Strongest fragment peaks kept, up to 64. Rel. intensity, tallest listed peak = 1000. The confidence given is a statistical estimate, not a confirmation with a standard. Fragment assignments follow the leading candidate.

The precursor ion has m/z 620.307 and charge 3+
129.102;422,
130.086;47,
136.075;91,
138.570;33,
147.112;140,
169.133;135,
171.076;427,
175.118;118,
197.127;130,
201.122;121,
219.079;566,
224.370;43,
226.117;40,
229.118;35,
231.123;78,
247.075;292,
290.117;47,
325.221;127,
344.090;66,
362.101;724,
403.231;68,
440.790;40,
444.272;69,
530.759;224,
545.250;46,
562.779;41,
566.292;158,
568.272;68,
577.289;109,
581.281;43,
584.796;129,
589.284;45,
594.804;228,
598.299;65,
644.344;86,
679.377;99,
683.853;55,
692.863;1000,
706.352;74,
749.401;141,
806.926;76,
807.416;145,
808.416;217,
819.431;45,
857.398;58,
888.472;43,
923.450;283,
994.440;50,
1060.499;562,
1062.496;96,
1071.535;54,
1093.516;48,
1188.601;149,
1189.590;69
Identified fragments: imm Y at 136.075; internal PV-CO at 169.133; y1 at 175.118; internal PV at 197.127; internal DI-CO at 201.122; a2 at 219.079; internal DI at 229.118; b2 at 247.075; internal PVK at 325.221; b3-H2O at 344.090; b3 at 362.101; y3 at 403.231; y8²⁺ at 530.759; y4 at 566.292; y9²⁺ at 594.804; y10²⁺ at 644.344; y5 at 679.377; y11-H2O²⁺ at 683.853; y11²⁺ at 692.863; internal PVKHDE at 706.352; y12²⁺ at 749.401; y13²⁺ at 806.926; y6 at 808.416; y7 at 923.450; y8 at 1060.499; y9 at 1188.601
Best match: DMDIPVKHDEIYVER
Reliability: high, 99%
Modified residues: none; Share of listed intensity explained: 70%; Bonds covered: 12 of 14; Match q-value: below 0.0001; Organism: Bacillus atrophaeus

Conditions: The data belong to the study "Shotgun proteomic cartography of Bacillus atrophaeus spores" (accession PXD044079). The sample comes from Bacillus atrophaeus ATCC 9372. Recorded for this sample: strain: ATCC 9372; material: spores; extract: SDS-PAGE single band, trypsin digest. Digest: trypsin. Spectrometer: Q Exactive HF.